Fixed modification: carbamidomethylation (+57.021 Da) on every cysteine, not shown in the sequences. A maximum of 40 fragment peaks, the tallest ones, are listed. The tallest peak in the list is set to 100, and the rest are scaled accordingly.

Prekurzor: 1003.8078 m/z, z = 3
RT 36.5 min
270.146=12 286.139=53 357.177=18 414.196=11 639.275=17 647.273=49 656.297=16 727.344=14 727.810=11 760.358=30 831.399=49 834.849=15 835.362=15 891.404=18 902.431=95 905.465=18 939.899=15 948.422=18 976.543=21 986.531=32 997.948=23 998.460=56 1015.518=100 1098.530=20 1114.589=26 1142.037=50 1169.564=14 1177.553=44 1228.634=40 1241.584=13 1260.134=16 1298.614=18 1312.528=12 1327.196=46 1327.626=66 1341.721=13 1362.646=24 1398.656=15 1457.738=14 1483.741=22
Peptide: DVAAGNQASGDTTTLEDLNVLAALRQNDD, carrying a sodium ion in place of a proton (+21.982 Da) at an undetermined site
How sure: high
Lower-ranked matches: none
Protein match: Acetyl-coenzyme A synthetase (acsA, Q1D984); Position in protein: 630-658; Taxon: Myxococcus xanthus
Fragment matches: 286.139 b3, 357.177 b4, 414.196 b5, 639.275 b7-NH3, 647.273 y5, 656.297 b7, 727.344 b8, 760.358 y6, 831.399 y7, 902.431 y8, 1015.518 y9, 1098.530 y20 2+, 1114.589 y10, 1142.037 y21 2+, 1177.553 y22 2+, 1228.634 y11, 1241.584 y23 2+, 1260.134 b25 2+, 1298.614 y24 2+, 1341.721 y12, 1362.646 y26 2+

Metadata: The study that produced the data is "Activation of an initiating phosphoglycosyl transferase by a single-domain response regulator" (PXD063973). The sample is from Myxococcus xanthus DK 1622. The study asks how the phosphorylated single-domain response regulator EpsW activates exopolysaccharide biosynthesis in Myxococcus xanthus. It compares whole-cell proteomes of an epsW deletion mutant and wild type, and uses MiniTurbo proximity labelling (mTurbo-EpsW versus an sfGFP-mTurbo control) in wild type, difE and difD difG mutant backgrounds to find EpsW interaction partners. Sample details: strain: DK1622 background; material: cells. Protein digestion was performed with trypsin. Acquisition: HCD on Orbitrap Exploris 480.